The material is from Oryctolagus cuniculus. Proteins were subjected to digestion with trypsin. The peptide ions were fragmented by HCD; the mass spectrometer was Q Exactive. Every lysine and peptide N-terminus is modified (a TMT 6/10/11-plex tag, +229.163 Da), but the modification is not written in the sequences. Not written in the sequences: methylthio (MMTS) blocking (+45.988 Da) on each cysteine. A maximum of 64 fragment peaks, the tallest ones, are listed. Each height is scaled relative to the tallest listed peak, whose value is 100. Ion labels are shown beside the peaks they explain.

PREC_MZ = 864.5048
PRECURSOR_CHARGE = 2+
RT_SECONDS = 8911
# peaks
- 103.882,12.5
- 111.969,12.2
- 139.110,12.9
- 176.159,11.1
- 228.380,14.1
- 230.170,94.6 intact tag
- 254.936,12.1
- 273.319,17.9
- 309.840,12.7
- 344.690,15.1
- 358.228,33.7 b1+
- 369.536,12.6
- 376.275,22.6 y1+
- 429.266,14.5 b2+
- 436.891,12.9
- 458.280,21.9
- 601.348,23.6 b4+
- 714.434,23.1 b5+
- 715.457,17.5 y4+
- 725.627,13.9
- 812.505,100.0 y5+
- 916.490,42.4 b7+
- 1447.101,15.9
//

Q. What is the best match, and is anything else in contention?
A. QATAISDPPELK
Confidence: 99%

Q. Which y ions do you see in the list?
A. y1, y4 and y5.